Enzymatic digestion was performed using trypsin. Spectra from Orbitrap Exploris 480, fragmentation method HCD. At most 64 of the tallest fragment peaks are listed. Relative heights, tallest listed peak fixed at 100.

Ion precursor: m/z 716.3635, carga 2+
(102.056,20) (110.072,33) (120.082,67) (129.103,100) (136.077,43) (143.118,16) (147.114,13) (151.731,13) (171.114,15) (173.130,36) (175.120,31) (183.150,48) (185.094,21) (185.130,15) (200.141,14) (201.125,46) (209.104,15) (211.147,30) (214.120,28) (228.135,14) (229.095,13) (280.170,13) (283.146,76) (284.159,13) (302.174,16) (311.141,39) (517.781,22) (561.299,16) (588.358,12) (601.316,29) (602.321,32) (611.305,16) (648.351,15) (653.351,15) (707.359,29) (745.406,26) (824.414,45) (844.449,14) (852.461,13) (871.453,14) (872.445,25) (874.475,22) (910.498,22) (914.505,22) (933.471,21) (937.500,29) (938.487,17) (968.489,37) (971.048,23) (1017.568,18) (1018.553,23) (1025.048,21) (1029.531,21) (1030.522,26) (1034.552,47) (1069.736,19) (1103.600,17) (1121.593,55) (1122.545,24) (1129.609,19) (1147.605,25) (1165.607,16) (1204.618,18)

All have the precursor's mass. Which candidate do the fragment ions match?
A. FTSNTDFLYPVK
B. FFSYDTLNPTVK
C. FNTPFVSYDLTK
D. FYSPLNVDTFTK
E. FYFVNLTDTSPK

Choose D, FYSPLNVDTFTK. How many b and y ions does each candidate match? 1 for A, 1 for B, 1 for C, 9 for D and 4 for E.

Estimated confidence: 0.99
Assignments: y1 (147.11); y5 (611.31); y7 (824.41); y8 (937.50); y9 (1034.55); y9 2+ (517.78); y10 (1121.59); y10 2+ (561.30); b2 (311.14); y1-H2O (129.10); a2 (283.15); precursor-H2O 2+ (707.36); imm. F (120.08); imm. Y (136.08)